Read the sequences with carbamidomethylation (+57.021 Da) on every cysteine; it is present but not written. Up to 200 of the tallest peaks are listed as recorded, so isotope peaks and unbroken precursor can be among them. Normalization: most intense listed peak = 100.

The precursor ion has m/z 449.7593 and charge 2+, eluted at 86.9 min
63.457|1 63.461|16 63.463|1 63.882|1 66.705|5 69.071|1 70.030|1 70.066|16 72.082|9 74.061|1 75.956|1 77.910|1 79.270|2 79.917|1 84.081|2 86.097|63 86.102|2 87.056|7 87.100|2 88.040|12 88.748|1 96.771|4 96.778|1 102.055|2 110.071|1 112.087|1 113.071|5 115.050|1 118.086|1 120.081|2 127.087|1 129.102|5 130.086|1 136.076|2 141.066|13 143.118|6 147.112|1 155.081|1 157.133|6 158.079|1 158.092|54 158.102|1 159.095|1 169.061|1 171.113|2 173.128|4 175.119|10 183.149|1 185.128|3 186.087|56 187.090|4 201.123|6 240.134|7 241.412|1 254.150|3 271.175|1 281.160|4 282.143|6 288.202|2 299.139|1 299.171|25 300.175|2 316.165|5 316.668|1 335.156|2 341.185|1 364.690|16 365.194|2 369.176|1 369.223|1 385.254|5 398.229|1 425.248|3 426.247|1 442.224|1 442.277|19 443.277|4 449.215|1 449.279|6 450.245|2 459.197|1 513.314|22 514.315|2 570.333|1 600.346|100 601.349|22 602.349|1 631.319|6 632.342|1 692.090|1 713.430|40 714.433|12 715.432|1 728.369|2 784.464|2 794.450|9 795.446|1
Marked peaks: 175.119 -> y1+ +R, 288.202 -> y2+ +I, 385.254 -> y3+ +P, 442.277 -> y4+ +G, 513.314 -> y5+ +A, 600.346 -> y6+ +S, 713.430 -> y7+ +I, 784.464 -> y8+ +A, 186.087 -> b2+ +NA, 299.171 -> b3+ +I, 425.248 -> y4-NH3+, 169.061 -> b2-NH3+, 281.160 -> b3-H2O+, 282.143 -> b3-NH3+, 369.176 -> b4-NH3+, 87.056 -> a1+, 158.092 -> a2+, 271.175 -> a3+, 127.087 -> internal GP-CO, 155.081 -> internal GP, 157.133 -> internal AI-CO, 173.128 -> internal IS-CO, 185.128 -> internal AI, 201.123 -> internal IS, 70.066 -> imm(P), 86.097 -> imm(L/I), 112.087 -> imm(R-NH3), 87.100 -> imm(L/I) 13C, 159.095 -> a2+ 13C, 187.090 -> b2+ 13C, 300.175 -> b3+ 13C, 443.277 -> y4+ 13C, 514.315 -> y5+ 13C, 601.349 -> y6+ 13C, 602.349 -> y6+ 13C2, 714.433 -> y7+ 13C, 715.432 -> y7+ 13C2
Peptide: NAISAGPIR
Confidence in the match: 0.99
Runners-up: nothing close
Modified residues: none
Chemical formula: C38H67N13O12
Error: +0.9 ppm
Share of listed intensity explained: 73%
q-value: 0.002
Neutral mass: 897.504 Da

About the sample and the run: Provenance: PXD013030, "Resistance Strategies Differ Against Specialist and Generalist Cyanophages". The sample: organism: Synechococcus; treatment: cyanophage infection. The protein sample was treated with trypsin for digestion. Fragmentation was carried out by HCD, with Q Exactive as the instrument.